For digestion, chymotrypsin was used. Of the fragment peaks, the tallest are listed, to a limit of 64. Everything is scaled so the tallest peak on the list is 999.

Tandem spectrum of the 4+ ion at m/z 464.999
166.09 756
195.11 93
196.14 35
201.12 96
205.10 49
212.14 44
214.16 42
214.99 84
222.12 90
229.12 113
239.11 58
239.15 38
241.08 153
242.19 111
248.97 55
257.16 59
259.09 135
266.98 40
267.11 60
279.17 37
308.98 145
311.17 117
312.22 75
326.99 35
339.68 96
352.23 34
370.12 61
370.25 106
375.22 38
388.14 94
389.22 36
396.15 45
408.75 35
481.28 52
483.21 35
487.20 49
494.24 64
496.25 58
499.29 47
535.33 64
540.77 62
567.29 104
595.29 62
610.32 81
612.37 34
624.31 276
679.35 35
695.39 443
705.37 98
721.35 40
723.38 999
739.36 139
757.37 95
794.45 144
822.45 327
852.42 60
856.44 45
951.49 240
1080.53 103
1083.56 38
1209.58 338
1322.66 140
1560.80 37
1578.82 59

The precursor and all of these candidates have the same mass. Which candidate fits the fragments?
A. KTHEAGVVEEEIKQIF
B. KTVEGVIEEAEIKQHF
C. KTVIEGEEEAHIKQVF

KTHEAGVVEEEIKQIF, candidate A. The matched b and y ions number 14 for A, 1 for B and 1 for C.

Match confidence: high, 99%
Interpreted peaks: 166.09 y1, 201.12 VE-28 internal, 212.14 b2-18, 229.12 VE internal, 239.11 TH internal, 241.08 EE-18 internal, 242.19 IK internal, 257.16 KQ internal, 259.09 EE internal, 267.11 HE internal, 279.17 y2, 370.12 EEE-18 internal, 370.25 IKQ internal, 388.14 EEE internal, 389.22 y3-18, 487.20 VEEE internal, 496.25 b4, 499.29 EIKQ internal, 535.33 y4, 540.77 b10(2+), 567.29 b5, 624.31 b6, 695.39 a7, 705.37 b7-18, 723.38 b7, 794.45 a8, 822.45 b8, 951.49 b9, 1080.53 b10, 1209.58 b11, 1322.66 b12, 1560.80 b14-18, 1578.82 b14